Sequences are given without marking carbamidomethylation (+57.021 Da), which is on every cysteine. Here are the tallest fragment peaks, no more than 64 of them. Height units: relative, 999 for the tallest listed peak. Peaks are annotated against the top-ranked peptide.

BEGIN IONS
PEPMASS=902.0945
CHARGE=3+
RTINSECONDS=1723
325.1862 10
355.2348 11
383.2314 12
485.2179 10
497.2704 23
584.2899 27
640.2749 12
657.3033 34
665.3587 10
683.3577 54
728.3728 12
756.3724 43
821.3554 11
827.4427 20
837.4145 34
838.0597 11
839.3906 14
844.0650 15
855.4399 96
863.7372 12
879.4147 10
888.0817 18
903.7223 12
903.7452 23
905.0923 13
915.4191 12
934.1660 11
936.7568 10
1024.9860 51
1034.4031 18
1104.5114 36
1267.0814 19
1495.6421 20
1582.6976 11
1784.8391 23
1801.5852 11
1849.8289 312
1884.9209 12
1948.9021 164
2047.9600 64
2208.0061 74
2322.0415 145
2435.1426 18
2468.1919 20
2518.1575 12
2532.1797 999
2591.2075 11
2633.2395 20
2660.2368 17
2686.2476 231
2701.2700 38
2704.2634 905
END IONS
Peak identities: 1034.4031 = y9+, 1495.6421 = y13+, 1849.8289 = y17+, 1948.9021 = y18+ +V, 2047.9600 = y19+ +V, 2208.0061 = y20+ +C, 1104.5114 = y20++, 2322.0415 = y21+ +N, 2435.1426 = y22+ +L, 2532.1797 = y23+ +P, 2633.2395 = y24+ +T, 383.2314 = b4+, 497.2704 = b5+ +N, 657.3033 = b6+ +C, 756.3724 = b7+ +V, 855.4399 = b8+ +V, 2468.1919 = y23-CH4SO+, 640.2749 = b6-NH3+, 355.2348 = a4+, 728.3728 = a7+, 827.4427 = a8+, 2704.2634 = p+, 325.1862 = int. PLN, 485.2179 = int. PLNC, 584.2899 = int. PLNCV, 683.3577 = int. PLNCVV
Call: ATPLNCVVPLGSPLNHGCGTM[+15.9949]YSSR
Chance of being right: 90%
Theoretical neutral mass: 2703.2567 Da | Error: +1.8 ppm | Share of listed intensity explained: 83% | Bond coverage: 10 of 24

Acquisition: The biological material was derived from Mus musculus. Recorded for this sample: material: bone marrow myeloma cells; treatment: immunoprecipitation with anti-YBX1 antibody; extract: YBX1 immunoprecipitate, in-gel trypsin digest. Digested with trypsin. Instrument = Q Exactive HF; fragmentation = CID.